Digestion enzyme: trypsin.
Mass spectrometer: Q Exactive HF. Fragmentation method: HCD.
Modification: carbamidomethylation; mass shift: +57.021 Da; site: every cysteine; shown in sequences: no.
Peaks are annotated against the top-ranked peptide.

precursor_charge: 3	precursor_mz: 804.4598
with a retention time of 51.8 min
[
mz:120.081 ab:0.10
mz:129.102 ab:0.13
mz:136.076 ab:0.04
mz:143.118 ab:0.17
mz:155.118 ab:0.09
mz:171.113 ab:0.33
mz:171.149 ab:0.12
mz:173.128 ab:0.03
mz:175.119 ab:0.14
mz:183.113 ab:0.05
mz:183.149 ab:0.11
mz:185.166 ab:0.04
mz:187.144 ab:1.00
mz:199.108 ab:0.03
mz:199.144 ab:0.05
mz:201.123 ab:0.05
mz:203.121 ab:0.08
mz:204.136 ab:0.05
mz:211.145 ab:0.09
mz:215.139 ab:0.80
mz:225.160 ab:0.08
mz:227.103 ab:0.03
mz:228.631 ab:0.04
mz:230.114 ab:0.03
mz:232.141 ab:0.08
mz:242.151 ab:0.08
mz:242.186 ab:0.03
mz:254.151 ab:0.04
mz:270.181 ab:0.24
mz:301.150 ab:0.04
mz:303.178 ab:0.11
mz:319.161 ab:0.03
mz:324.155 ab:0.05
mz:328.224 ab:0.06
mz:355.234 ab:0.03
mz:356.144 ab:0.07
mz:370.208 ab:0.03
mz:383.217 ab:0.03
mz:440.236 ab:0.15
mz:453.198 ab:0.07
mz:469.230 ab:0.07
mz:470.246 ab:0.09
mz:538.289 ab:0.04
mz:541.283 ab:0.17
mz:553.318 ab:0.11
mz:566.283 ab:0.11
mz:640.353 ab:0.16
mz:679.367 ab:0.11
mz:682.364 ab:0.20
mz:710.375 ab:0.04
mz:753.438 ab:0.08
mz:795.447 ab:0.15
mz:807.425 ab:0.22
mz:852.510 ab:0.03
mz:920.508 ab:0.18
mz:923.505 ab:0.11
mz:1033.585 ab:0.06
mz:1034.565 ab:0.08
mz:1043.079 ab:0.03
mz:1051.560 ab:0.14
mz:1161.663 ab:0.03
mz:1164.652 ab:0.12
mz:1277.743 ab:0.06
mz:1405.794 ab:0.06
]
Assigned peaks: y(1) +R at 175.119 | y(2) +G at 232.141 | y(3) +A at 303.178 | y(4) +H at 440.236 | y(5) +L at 553.318 | y(6) +E at 682.364 | y(7) +I at 795.447 | y(8) +Q at 923.505 | y(9) +Q at 1051.560 | y(10) +L at 1164.652 | y(11) +I at 1277.743 | y(12) +Q at 1405.794 | b(2) +TL at 215.139 | b(3) +L at 328.224 | a(2) at 187.144 | internal LP-CO at 183.149 | internal PE-CO at 199.108 | internal LP at 211.145 | internal PE at 227.103 | internal LQ at 242.151 | internal PPE at 324.155 | internal LLQ at 355.234 | internal PEE at 356.144 | internal LQQ at 370.208 | internal PPEE at 453.198 | internal PEEL at 469.230 | internal PPEEL at 566.283 | internal PPEELL at 679.367 | internal PEELLQ at 710.375
Proposed sequence: TLLPPEELLQILQQIELHAGR
Probability: 99%
Mods: none
Theoretical neutral mass: 2410.3584 Da
Explained intensity: 58%
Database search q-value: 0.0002
Measured neutral mass: 2410.358 Da
Residues whose order the peaks leave open: T1-L2, P4-L9